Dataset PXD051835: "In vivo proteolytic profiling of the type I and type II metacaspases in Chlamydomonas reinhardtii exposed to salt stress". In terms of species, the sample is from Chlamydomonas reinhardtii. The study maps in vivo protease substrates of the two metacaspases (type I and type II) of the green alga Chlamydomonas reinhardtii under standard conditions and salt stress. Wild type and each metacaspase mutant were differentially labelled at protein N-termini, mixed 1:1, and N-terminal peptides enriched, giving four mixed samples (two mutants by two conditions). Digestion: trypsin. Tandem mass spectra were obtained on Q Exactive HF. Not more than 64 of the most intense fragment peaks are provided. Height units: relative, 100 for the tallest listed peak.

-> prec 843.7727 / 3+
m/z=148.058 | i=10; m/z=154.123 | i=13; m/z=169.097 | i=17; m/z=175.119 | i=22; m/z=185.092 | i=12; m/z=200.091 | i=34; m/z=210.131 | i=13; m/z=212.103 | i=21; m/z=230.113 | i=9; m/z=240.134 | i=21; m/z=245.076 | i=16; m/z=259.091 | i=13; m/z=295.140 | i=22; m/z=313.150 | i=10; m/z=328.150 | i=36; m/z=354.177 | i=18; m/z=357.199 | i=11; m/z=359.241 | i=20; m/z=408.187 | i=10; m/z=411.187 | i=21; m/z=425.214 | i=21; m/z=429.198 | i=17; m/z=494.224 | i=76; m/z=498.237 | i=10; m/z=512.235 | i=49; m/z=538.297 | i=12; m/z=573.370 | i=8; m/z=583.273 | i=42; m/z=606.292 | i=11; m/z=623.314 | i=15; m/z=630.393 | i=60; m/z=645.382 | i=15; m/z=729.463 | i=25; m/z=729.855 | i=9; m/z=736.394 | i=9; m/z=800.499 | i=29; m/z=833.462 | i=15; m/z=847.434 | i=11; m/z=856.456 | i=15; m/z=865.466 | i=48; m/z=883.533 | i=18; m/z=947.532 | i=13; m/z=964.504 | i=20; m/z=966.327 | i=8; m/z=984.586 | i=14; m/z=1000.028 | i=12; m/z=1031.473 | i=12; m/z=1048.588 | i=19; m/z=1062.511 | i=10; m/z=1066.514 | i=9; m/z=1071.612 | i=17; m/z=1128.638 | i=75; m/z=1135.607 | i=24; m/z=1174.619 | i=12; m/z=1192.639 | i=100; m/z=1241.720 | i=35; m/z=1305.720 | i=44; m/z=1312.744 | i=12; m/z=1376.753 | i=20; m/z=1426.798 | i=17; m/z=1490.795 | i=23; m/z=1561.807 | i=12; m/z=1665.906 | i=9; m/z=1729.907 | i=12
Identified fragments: 175.119 is y1 | 359.241 is y3 | 573.370 is y5 | 630.393 is y6 | 729.463 is y7 | 800.499 is y8 | 947.532 is y9 | 1048.588 is y10 | 1135.607 is y11 | 1192.639 is y12 | 1305.720 is y13 | 1376.753 is y14 | 1490.795 is y15 | 1729.907 is y18 | 865.466 is y18^2 | 964.504 is y20^2 | 1000.028 is y21^2 | 883.533 is y9-CH4SO | 984.586 is y10-CH4SO | 1071.612 is y11-CH4SO | 1128.638 is y12-CH4SO | 1174.619 is y12-H2O | 1241.720 is y13-CH4SO | 1426.798 is y15-CH4SO | 833.462 is y18-CH4SO^2 | 856.456 is y18-H2O^2 | 240.134 is internal-PAA | 354.177 is internal-PAAN | 425.214 is internal-PAANA | 538.297 is internal-PAANAL
Candidates:
1) AEQTTAPTPAANALGSTM(+15.99)AVGTIALR - 99%
Formula: C106H181N31O38S
Mass error: +2.3 ppm
Intensity explained: 56%
Cleavages seen: 16 of 25
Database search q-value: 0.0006
Protein: Uncharacterized protein (CHLRE_02g081250v5, A0A2K3E0L8)
Species: Chlamydomonas reinhardtii
Measured neutral mass: 2528.296 Da